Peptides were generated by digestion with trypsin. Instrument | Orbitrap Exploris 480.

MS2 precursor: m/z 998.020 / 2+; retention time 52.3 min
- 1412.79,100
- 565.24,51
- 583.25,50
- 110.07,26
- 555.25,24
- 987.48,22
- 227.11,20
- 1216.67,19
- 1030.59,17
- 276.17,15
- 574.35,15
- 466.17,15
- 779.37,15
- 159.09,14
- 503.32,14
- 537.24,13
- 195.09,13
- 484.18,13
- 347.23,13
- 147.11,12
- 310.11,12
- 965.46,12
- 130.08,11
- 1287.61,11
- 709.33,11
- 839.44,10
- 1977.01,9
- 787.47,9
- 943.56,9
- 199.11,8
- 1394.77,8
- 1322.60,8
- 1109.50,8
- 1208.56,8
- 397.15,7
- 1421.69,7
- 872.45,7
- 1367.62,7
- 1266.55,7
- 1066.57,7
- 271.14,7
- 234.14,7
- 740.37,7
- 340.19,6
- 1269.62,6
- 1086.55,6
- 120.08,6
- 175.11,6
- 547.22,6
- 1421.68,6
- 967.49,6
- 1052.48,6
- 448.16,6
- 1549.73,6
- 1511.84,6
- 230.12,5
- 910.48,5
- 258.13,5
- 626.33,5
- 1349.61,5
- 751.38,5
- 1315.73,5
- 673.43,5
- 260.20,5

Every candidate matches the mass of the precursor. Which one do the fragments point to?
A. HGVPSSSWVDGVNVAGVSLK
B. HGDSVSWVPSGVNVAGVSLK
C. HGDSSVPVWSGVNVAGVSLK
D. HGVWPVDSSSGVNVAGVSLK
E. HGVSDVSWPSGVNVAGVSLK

Candidate C.

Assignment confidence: 0.99
Ions assigned: 110.07 Imm-H; 147.11 y1; 159.09 Imm-W; 195.09 b2; 260.20 y2; 310.11 b3; 347.23 y3; 397.15 b4; 466.17 b5-H2O; 484.18 b5; 503.32 y5; 555.25 b11++; 565.24 b6-H2O; 574.35 y6; 583.25 b6; 626.33 internal PVWSGV; 673.43 y7; 751.38 a8; 779.37 b8; 787.47 y8; 943.56 y10; 965.46 b9; 1030.59 y11; 1052.48 b10; 1109.50 b11; 1208.56 b12; 1216.67 y12; 1315.73 y13; 1322.60 b13; 1394.77 y14-H2O; 1412.79 y14; 1421.68 b14; 1511.84 y15; 1549.73 b16